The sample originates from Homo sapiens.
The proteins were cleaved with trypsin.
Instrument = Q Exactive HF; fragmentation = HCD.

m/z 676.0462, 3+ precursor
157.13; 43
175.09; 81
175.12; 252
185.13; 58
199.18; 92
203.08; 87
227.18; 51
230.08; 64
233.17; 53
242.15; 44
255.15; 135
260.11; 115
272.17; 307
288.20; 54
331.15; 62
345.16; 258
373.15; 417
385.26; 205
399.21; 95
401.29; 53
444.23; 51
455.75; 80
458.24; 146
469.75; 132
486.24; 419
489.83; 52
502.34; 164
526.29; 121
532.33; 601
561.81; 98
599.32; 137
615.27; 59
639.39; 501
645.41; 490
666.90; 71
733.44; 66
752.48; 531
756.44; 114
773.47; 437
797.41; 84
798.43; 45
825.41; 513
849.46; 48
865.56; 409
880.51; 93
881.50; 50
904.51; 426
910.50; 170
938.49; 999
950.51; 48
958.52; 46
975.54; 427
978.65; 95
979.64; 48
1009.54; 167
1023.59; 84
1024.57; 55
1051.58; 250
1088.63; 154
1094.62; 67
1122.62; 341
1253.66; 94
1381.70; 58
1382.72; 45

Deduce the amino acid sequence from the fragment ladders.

Neutral mass 2025.117 Da (precursor m/z 676.0462, 3+).

Here is the y series, read from the C-terminus and starting from water plus a proton (19.018):
y1 175.12: +156.10 = R
y2 272.17: +97.05 = P
y3 385.26: +113.09 = L/I
y4 532.33: +147.07 = F
y5 645.41: +113.08 = L/I
y6 773.47: +128.06 = Q
y7 904.51: +131.04 = M
y8 975.54: +71.03 = A
y9 1088.63: +113.09 = L/I
Taking the last y ion from MH+ leaves 937.49 = an unassigned stretch

b ions read from the N-terminal end; the starting point is a proton (1.007):
b(n) 486.24: +485.23 = an unassigned stretch
b(n) 615.27: +129.03 = E
b(n) 825.41: +210.14 = perhaps L/I + P (order unknown)
b(n) 938.49: +113.08 = L/I
b(n) 1051.58: +113.09 = L/I
b(n) 1122.62: +71.04 = A
b(n) 1253.66: +131.04 = M

The steps fix [485.23 Da]E[210.14 Da]LLAMQLFLPR, where a mass stands for residues that they leave open. I and L are not distinguished.

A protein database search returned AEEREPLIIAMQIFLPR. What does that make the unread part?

Gap 485.23 -> AEER (485.223)
Gap 210.14 -> PL (210.137)
Calculated mass 2025.108 Da; observed 2025.117 Da.

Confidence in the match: near certain
Peak labels: b8 = 938.49; y4 = 532.33; b7 = 825.41; internal PLIIAM = 639.39; y5 = 645.41; y6 = 773.47; y8 = 975.54; y7 = 904.51; b4 = 486.24; b10 = 1122.62; y2 = 272.17; y1 = 175.12; b9 = 1051.58; y3 = 385.26; a8 = 910.50; y9 = 1088.63; y2-17 = 255.15; b8(2+) = 469.75; b9(2+) = 526.29; internal MQ = 260.11; y6-17 = 756.44; b10(2+) = 561.81; b11 = 1253.66; internal LI-28 = 199.18; internal AM = 203.08; a9 = 1023.59; a7 = 797.41; internal AM-28 = 175.09; a10 = 1094.62; internal AMQ = 331.15; b5 = 615.27; internal IA = 185.13; internal IAMQ = 444.23; internal LI = 227.18; y8-17 = 958.52; internal QI = 242.15; internal IA-28 = 157.13